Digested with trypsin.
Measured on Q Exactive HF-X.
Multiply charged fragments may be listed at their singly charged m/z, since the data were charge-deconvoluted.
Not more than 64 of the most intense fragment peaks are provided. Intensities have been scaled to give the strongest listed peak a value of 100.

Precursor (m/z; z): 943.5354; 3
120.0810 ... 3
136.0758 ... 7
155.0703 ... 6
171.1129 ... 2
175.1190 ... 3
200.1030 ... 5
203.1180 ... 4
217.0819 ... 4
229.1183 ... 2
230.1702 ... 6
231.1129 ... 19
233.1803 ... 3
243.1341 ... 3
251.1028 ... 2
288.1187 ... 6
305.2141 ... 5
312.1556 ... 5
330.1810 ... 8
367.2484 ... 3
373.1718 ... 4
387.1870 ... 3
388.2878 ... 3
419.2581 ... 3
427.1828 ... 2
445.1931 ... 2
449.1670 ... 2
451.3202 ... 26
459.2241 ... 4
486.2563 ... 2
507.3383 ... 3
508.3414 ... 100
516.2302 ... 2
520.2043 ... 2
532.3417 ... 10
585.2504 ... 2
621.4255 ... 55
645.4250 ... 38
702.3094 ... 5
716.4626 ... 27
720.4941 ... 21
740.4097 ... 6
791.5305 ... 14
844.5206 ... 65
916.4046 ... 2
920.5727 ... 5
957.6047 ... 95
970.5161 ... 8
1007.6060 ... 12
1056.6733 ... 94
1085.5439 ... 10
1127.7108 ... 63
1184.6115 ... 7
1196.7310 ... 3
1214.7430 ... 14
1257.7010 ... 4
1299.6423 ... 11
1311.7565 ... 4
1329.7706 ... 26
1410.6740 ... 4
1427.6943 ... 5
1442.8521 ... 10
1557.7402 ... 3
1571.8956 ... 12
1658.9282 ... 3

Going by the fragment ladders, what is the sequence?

The precursor appears at m/z 943.5354 with charge 3+; its neutral mass is 2827.584 Da.

For the y series, read from the C-terminus and start from water plus a proton (19.018):
y1 451.3202: +432.3024 = K(+304.21)
y2 508.3414: +57.0212 = G
y3 621.4255: +113.0841 = L/I
y4 720.4941: +99.0686 = V
y5 791.5305: +71.0364 = A
y6 920.5727: +129.0422 = E
y7 1007.6060: +87.0333 = S
y9 1257.7010: +250.0950 = a gap that may be S + Y (this step gives no order)
Interval from the last y ion to the full peptide (MH+): 1570.89 = residues left unassigned

b series, N-terminal end first, starting from the mass of a proton (1.007):
b1 419.2581: +418.2508 = N with the terminal +304.21
b2 532.3417: +113.0836 = L/I
b3 645.4250: +113.0833 = L/I
b4 716.4626: +71.0376 = A
b5 844.5206: +128.0580 = Q
b6 957.6047: +113.0841 = L/I
b7 1056.6733: +99.0686 = V
b8 1127.7108: +71.0375 = A
b9 1214.7430: +87.0322 = S
b10 1329.7706: +115.0276 = D
b11 1442.8521: +113.0815 = L/I
b12 1571.8956: +129.0435 = E
b13 1658.9282: +87.0326 = S

Joining the ladders at b 1658.9282 and y 1007.6060: 163.06 = Y

Matched to (tmtpro)-NLIAQIVASDLESYSEAVLGK(tmtpro), 2827.583 Da calc. The ladders do not distinguish L from I.

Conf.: 99%
What each peak is: y1 (451.3202) | y2 (508.3414) | y3 (621.4255) | y4 (720.4941) | y5 (791.5305) | y6 (920.5727) | y7 (1007.6060) | y9 (1257.7010) | b1 (419.2581) | b2 (532.3417) | b3 (645.4250) | b4 (716.4626) | b5 (844.5206) | b6 (957.6047) | b7 (1056.6733) | b8 (1127.7108) | b9 (1214.7430) | b10 (1329.7706) | b11 (1442.8521) | b12 (1571.8956) | b13 (1658.9282) | b9-H2O (1196.7310) | b10-H2O (1311.7565) | internal-VA (171.1129) | internal-AQ (200.1030) | internal-ES (217.0819) | internal-DL (229.1183) | internal-LE (243.1341) | internal-SY (251.1028) | internal-SEA (288.1187) | internal-VASD (373.1718) | internal-ASDL (387.1870) | internal-SDLE (445.1931) | immonium Y (136.0758) | cleaved tag (305.2141)